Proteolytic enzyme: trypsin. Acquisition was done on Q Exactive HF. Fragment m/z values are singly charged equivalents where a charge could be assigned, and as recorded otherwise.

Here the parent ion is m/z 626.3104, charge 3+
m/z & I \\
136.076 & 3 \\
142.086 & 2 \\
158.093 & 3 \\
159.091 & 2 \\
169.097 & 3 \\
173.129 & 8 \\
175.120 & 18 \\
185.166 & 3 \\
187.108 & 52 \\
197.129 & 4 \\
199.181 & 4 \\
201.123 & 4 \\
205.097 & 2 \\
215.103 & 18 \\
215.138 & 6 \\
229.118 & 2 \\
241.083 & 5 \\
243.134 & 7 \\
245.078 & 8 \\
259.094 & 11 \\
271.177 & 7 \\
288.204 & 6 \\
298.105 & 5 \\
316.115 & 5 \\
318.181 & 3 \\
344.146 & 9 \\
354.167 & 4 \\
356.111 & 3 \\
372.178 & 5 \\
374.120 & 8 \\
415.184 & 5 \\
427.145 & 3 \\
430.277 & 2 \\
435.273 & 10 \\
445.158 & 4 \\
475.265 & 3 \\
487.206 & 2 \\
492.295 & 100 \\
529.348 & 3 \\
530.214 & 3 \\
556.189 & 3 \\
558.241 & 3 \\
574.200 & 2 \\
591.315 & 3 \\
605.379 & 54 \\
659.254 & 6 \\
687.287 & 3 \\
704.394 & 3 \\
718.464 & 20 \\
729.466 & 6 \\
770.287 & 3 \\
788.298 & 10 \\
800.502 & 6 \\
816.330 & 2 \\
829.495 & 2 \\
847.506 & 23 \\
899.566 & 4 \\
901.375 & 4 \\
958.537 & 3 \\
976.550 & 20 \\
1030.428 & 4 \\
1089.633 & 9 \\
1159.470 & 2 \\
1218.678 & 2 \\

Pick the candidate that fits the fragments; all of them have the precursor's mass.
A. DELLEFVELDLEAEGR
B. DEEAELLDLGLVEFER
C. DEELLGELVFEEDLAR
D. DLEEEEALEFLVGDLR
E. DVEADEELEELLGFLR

E fits best. The b and y ions that match come to 2 for A, 6 for B, 4 for C, 5 for D and 19 for E.

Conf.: high
Peak labels: 175.120 [y1], 288.204 [y2], 435.273 [y3], 492.295 [y4], 605.379 [y5], 718.464 [y6], 847.506 [y7], 976.550 [y8], 1089.633 [y9], 1218.678 [y10], 215.103 [b2], 344.146 [b3], 415.184 [b4], 530.214 [b5], 659.254 [b6], 788.298 [b7], 901.375 [b8], 1030.428 [b9], 1159.470 [b10], 158.093 [y1-NH3], 271.177 [y2-NH3], 475.265 [y4-NH3], 829.495 [y7-H2O], 958.537 [y8-H2O], 770.287 [b7-H2O], 187.108 [a2], 201.123 [VE-CO internal], 205.097 [GF internal], 215.138 [EL-CO internal], 229.118 [VE internal], 241.083 [EE-H2O internal], 243.134 [EL internal], 245.078 [DE internal], 259.094 [EE internal], 298.105 [EAD-H2O internal], 316.115 [EAD internal], 318.181 [LGF internal], 354.167 [EEL-H2O internal], 356.111 [DEE-H2O internal], 372.178 [EEL internal], 374.120 [DEE internal], 445.158 [EADE internal], 487.206 [DEEL internal]